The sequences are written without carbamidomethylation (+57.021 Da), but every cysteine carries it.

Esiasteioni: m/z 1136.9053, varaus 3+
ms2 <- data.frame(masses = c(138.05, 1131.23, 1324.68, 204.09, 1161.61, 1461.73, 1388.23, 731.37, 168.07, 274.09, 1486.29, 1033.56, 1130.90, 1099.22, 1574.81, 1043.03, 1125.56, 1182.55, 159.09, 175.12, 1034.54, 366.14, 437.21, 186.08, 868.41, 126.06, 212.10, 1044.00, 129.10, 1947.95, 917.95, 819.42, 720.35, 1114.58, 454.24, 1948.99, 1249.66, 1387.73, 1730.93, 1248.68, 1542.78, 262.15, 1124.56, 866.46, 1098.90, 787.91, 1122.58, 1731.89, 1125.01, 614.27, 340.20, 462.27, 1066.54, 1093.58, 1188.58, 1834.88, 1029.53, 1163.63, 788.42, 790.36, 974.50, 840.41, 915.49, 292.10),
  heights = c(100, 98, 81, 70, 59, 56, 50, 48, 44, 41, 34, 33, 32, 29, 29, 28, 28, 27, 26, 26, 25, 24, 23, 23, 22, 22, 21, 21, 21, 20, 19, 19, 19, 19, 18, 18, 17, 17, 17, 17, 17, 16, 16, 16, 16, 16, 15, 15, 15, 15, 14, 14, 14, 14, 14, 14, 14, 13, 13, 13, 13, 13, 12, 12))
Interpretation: NPNTEQNDRLPWNVGVLHYQTLVEETVSR - 99%
Modified residues: none; Chemical formula: C148H230N44O49; Calculated mass: 3407.6858 Da; Precursor error: +2.4 ppm; Bond coverage: 16 of 28; Taxon: Dicentrarchus labrax; Stretches of unproven order: N1-P2, N3-D8, R9-L10, P11-N13, T21-L22, T26-V27
Fragment annotation:
- y1, 175.12
- y2, 262.15
- y4, 462.27
- y6, 720.35
- y7, 819.42
- y9, 1033.56
- y10, 1161.61
- y11, 1324.68
- y12, 1461.73
- y12²⁺, 731.37
- y13, 1574.81
- y13²⁺, 787.91
- y15, 1730.93
- y16²⁺, 915.49
- y21²⁺, 1248.68
- y27³⁺, 1066.54
- b2, 212.10
- b10, 1182.55
- b13²⁺, 790.36
- b15²⁺, 868.41
- b16, 1834.88
- b16²⁺, 917.95
- b17, 1947.95
- b17²⁺, 974.50
- b18²⁺, 1043.03
- b19²⁺, 1124.56
- b20²⁺, 1188.58
- parent-H2O³⁺, 1130.90
- parent-NH3³⁺, 1131.23
- immonium W, 159.09

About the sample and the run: The sample derives from Dicentrarchus labrax. Recorded for this sample: material: blood serum. The digesting enzyme was trypsin. MS instrument: Orbitrap Exploris 480.